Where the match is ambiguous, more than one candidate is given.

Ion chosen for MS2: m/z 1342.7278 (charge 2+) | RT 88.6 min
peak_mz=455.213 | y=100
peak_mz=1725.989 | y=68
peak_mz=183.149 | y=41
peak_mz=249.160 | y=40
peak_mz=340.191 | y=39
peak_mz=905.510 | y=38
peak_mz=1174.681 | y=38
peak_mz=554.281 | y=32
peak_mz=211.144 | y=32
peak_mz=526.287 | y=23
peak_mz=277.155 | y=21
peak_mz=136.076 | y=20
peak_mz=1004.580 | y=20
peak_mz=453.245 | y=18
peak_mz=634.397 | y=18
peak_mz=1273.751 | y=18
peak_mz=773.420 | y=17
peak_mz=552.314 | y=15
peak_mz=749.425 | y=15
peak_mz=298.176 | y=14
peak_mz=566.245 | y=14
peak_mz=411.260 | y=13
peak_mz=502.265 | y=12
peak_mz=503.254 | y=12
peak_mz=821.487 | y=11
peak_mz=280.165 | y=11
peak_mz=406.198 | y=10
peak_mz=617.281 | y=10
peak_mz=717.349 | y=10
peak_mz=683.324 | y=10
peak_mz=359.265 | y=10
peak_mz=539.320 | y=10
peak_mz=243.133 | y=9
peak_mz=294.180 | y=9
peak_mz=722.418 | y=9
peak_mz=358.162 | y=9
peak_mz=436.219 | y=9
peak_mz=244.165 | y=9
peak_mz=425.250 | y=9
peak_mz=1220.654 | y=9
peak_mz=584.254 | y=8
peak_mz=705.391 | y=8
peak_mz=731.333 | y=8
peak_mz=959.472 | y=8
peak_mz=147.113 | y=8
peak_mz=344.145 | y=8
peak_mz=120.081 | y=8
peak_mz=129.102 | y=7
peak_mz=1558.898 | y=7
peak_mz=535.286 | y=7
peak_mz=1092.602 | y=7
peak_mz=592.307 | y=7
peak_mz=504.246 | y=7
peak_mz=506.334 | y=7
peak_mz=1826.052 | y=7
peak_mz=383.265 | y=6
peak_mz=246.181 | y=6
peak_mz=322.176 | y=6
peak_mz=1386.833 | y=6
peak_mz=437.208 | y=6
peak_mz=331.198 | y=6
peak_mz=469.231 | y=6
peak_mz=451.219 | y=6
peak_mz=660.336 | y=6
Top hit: YIEPIEDVPAGNIVGLVGVDQFLVK (secure)
Modifications: none | Monoisotopic mass: 2683.4473 Da | Mass error: -2.3 ppm | From protein: Elongation factor 2 (PTSG_10759, F2UQA6) | Position in protein: 439-463 | Protein's organism: Salpingoeca rosetta | Measured neutral mass: 2683.441 Da | Order not shown by the fragments: Y1-I2, I5-V8, P9-N12, G15-L16, G18-V19
Ions assigned: y(1) at 147.113; y(2) at 246.181; y(3) at 359.265; y(4) at 506.334; y(5) at 634.397; y(6) at 749.425; y(8) at 905.510; y(9) at 1004.580; y(11) at 1174.681; y(12) at 1273.751; y(13) at 1386.833; y(17) at 1725.989; b(2) at 277.155; b(3) at 406.198; b(4) at 503.254; b(8) at 959.472; y(1)-H2O at 129.102; a(2) at 249.160; EDV internal at 344.145; IED internal at 358.162; IVGL internal at 383.265; PAGNI internal at 453.245; PIED internal at 455.213; EPIE internal at 469.231; DQFL internal at 504.246; PAGNIV internal at 552.314; PIEDV internal at 554.281; Imm-F at 120.081; Imm-Y at 136.076

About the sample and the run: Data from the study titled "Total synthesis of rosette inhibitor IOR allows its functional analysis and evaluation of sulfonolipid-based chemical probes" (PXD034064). Digest: trypsin.